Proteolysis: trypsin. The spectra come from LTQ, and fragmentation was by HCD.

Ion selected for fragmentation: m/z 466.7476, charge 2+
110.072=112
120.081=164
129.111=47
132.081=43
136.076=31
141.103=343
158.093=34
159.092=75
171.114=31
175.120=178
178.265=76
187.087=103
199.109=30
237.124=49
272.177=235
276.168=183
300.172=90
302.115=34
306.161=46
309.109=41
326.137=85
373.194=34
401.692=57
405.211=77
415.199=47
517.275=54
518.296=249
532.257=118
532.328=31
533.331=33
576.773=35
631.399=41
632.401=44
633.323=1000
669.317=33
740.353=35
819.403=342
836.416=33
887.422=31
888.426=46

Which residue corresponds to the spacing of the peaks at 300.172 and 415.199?
Subtraction gives 115.027, which matches the residue mass of aspartate (D) (115.027).

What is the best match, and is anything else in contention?
LWDIETR
Probability: 0.99

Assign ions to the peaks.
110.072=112 ?
120.081=164 ?
129.111=47 ?
132.081=43 ?
136.076=31 ?
141.103=343 ?
158.093=34 y1-NH3
159.092=75 imm W
171.114=31 ?
175.120=178 y1
178.265=76 ?
187.087=103 ?
199.109=30 ?
237.124=49 ?
272.177=235 a2
276.168=183 y2
300.172=90 b2
302.115=34 WD internal
306.161=46 ?
309.109=41 ?
326.137=85 ?
373.194=34 ?
401.692=57 y6-NH3++
405.211=77 y3
415.199=47 b3
517.275=54 ?
518.296=249 y4
532.257=118 ?
532.328=31 ?
533.331=33 ?
576.773=35 ?
631.399=41 ?
632.401=44 ?
633.323=1000 y5
669.317=33 ?
740.353=35 ?
819.403=342 y6
836.416=33 ?
887.422=31 ?
888.426=46 ?
Likely co-fragmented peptide: FPTYFAHPEMR, 3+, precursor 465.89. Ions: 306.161 [y2], 532.257 [y4], 669.317 [y5], 740.353 [y6], 887.422 [y7]